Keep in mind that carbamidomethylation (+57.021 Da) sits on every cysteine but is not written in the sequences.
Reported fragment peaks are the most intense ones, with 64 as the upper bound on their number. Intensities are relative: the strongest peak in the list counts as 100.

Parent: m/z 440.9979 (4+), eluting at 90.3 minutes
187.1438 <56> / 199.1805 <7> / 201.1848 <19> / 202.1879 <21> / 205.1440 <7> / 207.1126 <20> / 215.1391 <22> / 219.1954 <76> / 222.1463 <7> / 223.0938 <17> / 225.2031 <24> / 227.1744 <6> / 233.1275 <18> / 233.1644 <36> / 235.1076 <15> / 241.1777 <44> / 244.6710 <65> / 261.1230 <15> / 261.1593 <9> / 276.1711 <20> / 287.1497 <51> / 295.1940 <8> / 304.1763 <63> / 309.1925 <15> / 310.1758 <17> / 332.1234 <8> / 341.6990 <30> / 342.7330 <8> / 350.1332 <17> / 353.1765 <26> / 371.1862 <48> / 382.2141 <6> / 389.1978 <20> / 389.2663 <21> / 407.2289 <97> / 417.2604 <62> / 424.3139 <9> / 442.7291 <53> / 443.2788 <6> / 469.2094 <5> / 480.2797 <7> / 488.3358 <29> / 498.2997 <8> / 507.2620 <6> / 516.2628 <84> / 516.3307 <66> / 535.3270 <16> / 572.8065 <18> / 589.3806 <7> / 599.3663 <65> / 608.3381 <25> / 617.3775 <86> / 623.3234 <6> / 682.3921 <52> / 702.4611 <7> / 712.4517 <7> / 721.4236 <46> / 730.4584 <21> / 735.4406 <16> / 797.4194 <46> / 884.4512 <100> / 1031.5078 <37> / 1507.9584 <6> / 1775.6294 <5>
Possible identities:
#1 FRIVTLFSDFKPYK (99%)
Precursor error: -2.1 ppm
Cleavages seen: 11 of 13
From protein: CD109 antigen (CD109, Q6YHK3)
Species: Homo sapiens
Measured neutral mass: 1759.962 Da
Order not shown by the fragments: F1-R2, Y13-K14
Explained peaks:
m/z 310.18: y(2)
m/z 407.23: y(3)
m/z 535.33: y(4)
m/z 682.39: y(5)
m/z 341.70: y(5)^2+
m/z 797.42: y(6)
m/z 884.45: y(7)
m/z 442.73: y(7)^2+
m/z 516.26: y(8)^2+
m/z 572.81: y(9)^2+
m/z 623.32: y(10)^2+
m/z 304.18: b(2)
m/z 417.26: b(3)
m/z 516.33: b(4)
m/z 617.38: b(5)
m/z 309.19: b(5)^2+
m/z 730.46: b(6)
m/z 507.26: y(8)-H2O^2+
m/z 287.15: b(2)-NH3
m/z 599.37: b(5)-H2O
m/z 712.45: b(6)-H2O
m/z 389.27: a(3)
m/z 488.34: a(4)
m/z 589.38: a(5)
m/z 702.46: a(6)
m/z 187.14: internal TL-CO
m/z 207.11: internal FS-CO
m/z 215.14: internal TL
m/z 233.13: internal PY-CO
m/z 233.16: internal LF-CO
m/z 235.11: internal FS
m/z 261.12: internal PY
m/z 261.16: internal LF
m/z 276.17: internal FK
m/z 332.12: internal FSD-H2O
m/z 350.13: internal FSD

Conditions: Organism(s): Homo sapiens. Sample details: strain: U87 glioma cell line; genotype: EGFRvIII mutant; treatment: erlotinib; extract: phosphotyrosine immunoprecipitation. Proteins were subjected to digestion with trypsin. MS2 fragmentation method: HCD.